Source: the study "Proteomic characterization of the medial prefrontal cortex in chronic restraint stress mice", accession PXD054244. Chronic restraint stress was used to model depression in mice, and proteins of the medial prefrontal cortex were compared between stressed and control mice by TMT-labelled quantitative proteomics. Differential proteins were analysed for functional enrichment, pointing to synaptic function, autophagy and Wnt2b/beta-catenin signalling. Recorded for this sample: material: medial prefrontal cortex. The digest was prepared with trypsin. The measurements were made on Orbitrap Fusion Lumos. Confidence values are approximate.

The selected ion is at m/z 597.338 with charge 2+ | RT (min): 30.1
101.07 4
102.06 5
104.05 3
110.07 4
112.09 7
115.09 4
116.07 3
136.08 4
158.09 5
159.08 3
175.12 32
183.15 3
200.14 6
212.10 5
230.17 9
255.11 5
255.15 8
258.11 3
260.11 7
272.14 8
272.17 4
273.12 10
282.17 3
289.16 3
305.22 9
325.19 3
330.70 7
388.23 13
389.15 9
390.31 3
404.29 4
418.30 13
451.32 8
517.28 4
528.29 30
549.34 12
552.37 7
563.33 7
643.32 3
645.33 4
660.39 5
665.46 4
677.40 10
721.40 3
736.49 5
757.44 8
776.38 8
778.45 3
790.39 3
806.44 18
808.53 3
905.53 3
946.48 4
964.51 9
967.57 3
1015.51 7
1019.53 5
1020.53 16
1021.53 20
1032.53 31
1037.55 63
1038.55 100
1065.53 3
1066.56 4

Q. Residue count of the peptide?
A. Length: 7 residues.

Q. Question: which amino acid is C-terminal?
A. Arginine (R)

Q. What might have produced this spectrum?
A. [+304.2071]-LMQEVNR [99%]

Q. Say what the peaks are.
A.
m/z 101.07: immonium Q
m/z 102.06: immonium E
m/z 104.05: immonium M
m/z 112.09: immonium R-17
m/z 158.09: y1-17
m/z 175.12: y1
m/z 272.14: y2-17
m/z 289.16: y2
m/z 305.22: tag ion
m/z 388.23: y3
m/z 389.15: internal MQE
m/z 390.31: a1
m/z 418.30: b1
m/z 517.28: y4
m/z 549.34: b2
m/z 645.33: y5
m/z 677.40: b3
m/z 776.38: y6
m/z 778.45: a4
m/z 806.44: b4